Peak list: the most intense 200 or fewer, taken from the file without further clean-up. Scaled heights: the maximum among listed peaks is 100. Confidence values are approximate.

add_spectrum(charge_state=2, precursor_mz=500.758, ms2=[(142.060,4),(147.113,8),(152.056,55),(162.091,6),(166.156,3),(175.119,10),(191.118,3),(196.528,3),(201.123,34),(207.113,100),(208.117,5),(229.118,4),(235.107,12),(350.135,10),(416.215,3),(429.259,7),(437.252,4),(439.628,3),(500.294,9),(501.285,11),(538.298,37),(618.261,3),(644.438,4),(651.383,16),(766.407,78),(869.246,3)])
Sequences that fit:
1. SFDITYVR	0.99
Molecular formula: C46H69N11O14; Theoretical neutral mass: 999.5025 Da; Intensity explained: 71%; Species: Caenorhabditis elegans; Measured neutral mass: 999.501 Da
Interpreted peaks: 175.119 (y(1)) | 201.123 (int DI-28) | 207.113 (a(2)) | 208.117 (a(2) iso1) | 229.118 (int DI) | 235.107 (b(2)) | 350.135 (b(3)) | 437.252 (y(3)) | 538.298 (y(4)) | 651.383 (y(5)) | 766.407 (y(6))

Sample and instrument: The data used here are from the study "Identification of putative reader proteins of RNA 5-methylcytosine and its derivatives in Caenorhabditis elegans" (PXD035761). Taxon: Caenorhabditis elegans. Conditions of this sample: material: whole worm lysate, RNA bait pulldown; time: gravid adult; medium: NGM plates with E. coli HB101. Digestion of the proteins employed trypsin. Note that the instrument was Q Exactive. Multiply charged fragments may be listed at their singly charged m/z, since the data were charge-deconvoluted.